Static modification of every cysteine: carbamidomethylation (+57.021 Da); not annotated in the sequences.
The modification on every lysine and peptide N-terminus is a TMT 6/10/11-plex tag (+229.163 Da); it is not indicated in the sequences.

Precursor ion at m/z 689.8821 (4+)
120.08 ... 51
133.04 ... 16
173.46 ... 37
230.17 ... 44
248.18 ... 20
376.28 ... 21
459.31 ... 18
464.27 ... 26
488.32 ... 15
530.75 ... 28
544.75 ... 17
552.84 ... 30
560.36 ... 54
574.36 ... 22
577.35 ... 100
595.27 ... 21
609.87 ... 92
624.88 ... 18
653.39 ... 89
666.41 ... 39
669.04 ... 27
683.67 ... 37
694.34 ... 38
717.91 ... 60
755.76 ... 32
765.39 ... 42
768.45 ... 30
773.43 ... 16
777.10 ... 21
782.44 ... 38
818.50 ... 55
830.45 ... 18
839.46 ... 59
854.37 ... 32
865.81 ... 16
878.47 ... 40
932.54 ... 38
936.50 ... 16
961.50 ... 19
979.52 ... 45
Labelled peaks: 376.28 y(1) +K | 560.36 y(3) +PS | 459.31 y(4)++ +K | 574.36 y(6)++ +TE | 624.88 y(7)++ +T | 653.39 y(8)++ +G | 717.91 y(9)++ +E | 782.44 y(10)++ +E | 839.46 y(11)++ +N | 464.27 b(2) +AY | 577.35 b(3) +L | 818.50 b(5) +LQ | 932.54 b(6) +N | 773.43 y(10)-H2O++ | 830.45 y(11)-H2O++ | 961.50 y(13)-NH3++ | 120.08 imm F | 230.17 tag ion
Ranked matches:
1. AYLLQNFNEEGTTEKPSK | 0.99
Mods: only the fixed ones | Elemental formula: C115[13C]12H201N26[15N]3O38 | Precursor mass error: -0.3 ppm | Explained intensity: 52% | Neutral mass: 2755.499 Da
Probably co-isolated: FMADCPHTIGVEFGTR (3+, m/z 689.67): 694.34 b(4) | 765.39 y(7) | 854.37 b(5) | 878.47 y(8) | 979.52 y(9)

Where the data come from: Taxonomy: Homo sapiens. Experimental condition: material: sperm from semen; clinical group: normal. The proteins underwent trypsin digestion. Setup: Orbitrap Fusion, HCD.